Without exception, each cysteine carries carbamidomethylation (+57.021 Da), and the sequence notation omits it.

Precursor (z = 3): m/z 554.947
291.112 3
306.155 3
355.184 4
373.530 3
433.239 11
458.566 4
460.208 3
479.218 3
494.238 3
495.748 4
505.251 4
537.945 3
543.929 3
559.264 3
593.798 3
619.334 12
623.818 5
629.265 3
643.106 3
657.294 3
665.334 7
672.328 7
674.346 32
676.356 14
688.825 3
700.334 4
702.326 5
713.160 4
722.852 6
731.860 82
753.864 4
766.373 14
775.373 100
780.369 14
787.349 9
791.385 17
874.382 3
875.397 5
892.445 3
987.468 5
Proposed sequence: LSN[Deamidated]TRTPTDGSVTNAK [0.95]
PTMs: deamidation on N3
Calculated mass: 1661.8220 Da
Matched intensity: 75%
Bond coverage: 9 of 15
Measured neutral mass: 1661.819 Da
Residues the ladder does not order: N3-T4, R5-T6, S11-V12, T13-K16
Fragment annotation:
mz,ion
433.239,y4
494.238,b9(2+)
619.334,y6
623.818,y12(2+)
665.334,y13-H2O(2+)
674.346,b6
676.356,y7
722.852,y14-H2O(2+)
731.860,y14(2+)
766.373,y15-H2O(2+)
775.373,y15(2+)
791.385,y8
875.397,y9-NH3
892.445,y9
987.468,b9

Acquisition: The sample was sourced from Mycobacterium phage Bxb1. Sample conditions: material: purified phage particles; extract: SDS lysate, S-trap tryptic digest. The proteins had been digested by trypsin. The data come from timsTOF Pro 2.